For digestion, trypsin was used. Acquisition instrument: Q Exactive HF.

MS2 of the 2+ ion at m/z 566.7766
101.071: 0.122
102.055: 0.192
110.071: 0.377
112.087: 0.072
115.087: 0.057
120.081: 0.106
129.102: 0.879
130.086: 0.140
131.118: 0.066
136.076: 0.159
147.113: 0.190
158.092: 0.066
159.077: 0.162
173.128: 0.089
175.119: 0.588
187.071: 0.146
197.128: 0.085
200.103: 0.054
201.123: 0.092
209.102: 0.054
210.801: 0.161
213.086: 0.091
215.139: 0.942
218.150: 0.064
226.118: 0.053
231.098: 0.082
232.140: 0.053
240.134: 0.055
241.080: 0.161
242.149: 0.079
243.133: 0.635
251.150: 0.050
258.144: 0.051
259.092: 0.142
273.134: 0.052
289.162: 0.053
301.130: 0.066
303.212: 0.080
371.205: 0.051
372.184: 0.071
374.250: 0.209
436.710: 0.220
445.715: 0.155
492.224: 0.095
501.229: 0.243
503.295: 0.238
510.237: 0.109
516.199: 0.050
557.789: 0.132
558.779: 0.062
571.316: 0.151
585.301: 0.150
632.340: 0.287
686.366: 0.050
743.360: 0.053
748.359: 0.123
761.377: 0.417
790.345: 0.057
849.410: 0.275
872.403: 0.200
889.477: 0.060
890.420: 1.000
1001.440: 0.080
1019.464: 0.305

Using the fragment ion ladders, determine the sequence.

Given a precursor m/z of 566.7766 and a charge of 2+, the neutral mass equals 1131.539 Da.

Starting from water plus a proton (19.018), the y series reads from the C-terminus:
y1 175.119: +156.101 = R
y2 303.212: +128.093 = K
y3 374.250: +71.038 = A
y4 503.295: +129.045 = E
y5 632.340: +129.045 = E
y6 761.377: +129.037 = E
y7 890.420: +129.043 = E
y8 1019.464: +129.044 = E
Delta mass, final y ion to intact peptide (MH+): 113.08 = L/I

The match is LEEEEEAKR (calculated mass 1131.541 Da). The masses do not tell L from I, so that choice is not read from the ladders.

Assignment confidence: 99%
Fragment assignments:
mz,ion
102.055,immonium E
112.087,immonium R-NH3
158.092,y1-NH3
175.119,y1
215.139,a2
231.098,internal EE-CO
241.080,internal EE-H2O
243.133,b2
259.092,internal EE
303.212,y2
372.184,y6-H2O++
374.250,y3
436.710,y7-H2O++
445.715,y7++
503.295,y4
510.237,y8++
632.340,y5
743.360,y6-H2O
761.377,y6
872.403,y7-H2O
890.420,y7
1001.440,y8-H2O
1019.464,y8